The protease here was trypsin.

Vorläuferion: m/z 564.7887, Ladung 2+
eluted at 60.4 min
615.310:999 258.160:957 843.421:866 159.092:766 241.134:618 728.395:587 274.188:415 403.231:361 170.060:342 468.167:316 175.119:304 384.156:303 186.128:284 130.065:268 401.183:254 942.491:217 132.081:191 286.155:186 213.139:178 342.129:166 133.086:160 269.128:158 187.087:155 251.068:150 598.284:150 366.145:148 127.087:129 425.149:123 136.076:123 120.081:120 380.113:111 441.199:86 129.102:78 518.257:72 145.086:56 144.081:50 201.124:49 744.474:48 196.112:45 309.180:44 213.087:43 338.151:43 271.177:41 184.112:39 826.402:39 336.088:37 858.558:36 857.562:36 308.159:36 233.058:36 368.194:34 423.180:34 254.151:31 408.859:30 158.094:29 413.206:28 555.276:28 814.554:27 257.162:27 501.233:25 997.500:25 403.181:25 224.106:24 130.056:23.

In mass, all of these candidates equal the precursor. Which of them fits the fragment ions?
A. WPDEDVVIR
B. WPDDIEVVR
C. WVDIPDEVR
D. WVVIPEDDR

Final answer: C, WVDIPDEVR. Counting the matched b and y ions gives 2 for A, 3 for B, 11 for C and 4 for D.

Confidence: 99%
Peak assignments:
m/z 615.310: y5
m/z 258.160: a2
m/z 843.421: y7
m/z 159.092: immonium W
m/z 728.395: y6
m/z 274.188: y2
m/z 403.231: y3
m/z 175.119: y1
m/z 401.183: b3
m/z 942.491: y8
m/z 286.155: b2
m/z 342.129: internal PDE
m/z 598.284: y5-17
m/z 441.199: internal DIPD
m/z 518.257: y4
m/z 213.087: internal PD
m/z 826.402: y7-17
m/z 308.159: y5^2
m/z 158.094: y1-17
m/z 413.206: y7-18^2
m/z 257.162: y2-17
m/z 501.233: y4-17